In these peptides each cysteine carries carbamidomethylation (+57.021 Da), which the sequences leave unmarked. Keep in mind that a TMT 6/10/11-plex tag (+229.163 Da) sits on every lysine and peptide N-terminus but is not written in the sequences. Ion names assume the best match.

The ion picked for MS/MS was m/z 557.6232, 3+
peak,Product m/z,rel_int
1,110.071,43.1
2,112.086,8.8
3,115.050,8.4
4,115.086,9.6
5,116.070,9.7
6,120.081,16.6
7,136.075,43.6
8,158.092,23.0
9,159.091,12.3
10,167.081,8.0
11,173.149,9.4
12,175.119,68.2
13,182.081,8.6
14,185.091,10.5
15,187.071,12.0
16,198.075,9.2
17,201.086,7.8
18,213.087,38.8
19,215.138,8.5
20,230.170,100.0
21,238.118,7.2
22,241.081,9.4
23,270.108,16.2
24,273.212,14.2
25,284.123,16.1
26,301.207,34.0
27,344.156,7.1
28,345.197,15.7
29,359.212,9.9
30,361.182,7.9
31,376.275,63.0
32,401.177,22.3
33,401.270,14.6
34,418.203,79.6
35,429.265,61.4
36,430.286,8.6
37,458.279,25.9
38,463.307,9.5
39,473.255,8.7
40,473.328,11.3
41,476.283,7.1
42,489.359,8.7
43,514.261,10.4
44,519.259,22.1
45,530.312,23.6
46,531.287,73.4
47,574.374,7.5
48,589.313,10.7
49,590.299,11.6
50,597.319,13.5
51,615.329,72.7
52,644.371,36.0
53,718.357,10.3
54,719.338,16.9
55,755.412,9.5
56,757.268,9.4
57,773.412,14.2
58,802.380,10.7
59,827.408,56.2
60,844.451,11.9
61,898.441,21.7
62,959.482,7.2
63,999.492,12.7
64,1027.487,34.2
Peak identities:
ion	m/z
y1+ +R	175.12
y3+ +GE	361.18
y4+ +G	418.20
y5+ +I	531.29
y6+ +I	644.37
y7+ +E	773.41
y8+ +A	844.45
y9+ +D	959.48
b1+ +A	301.21
b2+ +Q	429.27
b4+ +EG	615.33
b6+ +PD	827.41
b7+ +A	898.44
b8+ +E	1027.49
y1-NH3+	158.09
y3-NH3+	344.16
y4-NH3+	401.18
y5-NH3+	514.26
b4-H2O+	597.32
a1+	273.21
a2+	401.27
a3+	530.31
a8+	999.49
int GG	115.05
int PD-CO	185.09
int EG	187.07
int AE	201.09
int PD	213.09
int GPD	270.11
int EGP	284.12
imm R-NH3	112.09
cleaved tag	230.17
Matches:
1. AQEGPDAEIIGGER, probability 99%
PTMs: only the fixed ones | Molecular formula: C67[13C]4H116N19[15N]O26 | Intensity explained: 67% | Bond coverage: 11 of 13 | Taxon: Homo sapiens | Order taken from the database: E3-G4, G12-E13

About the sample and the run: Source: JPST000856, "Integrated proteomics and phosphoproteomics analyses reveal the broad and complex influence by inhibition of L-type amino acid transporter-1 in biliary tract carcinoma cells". Species of origin: Homo sapiens. Sample details: strain: KKU-055; material: biliary tract cancer cells; extract: whole proteome. Proteolysis: trypsin. The spectra were recorded on Q Exactive.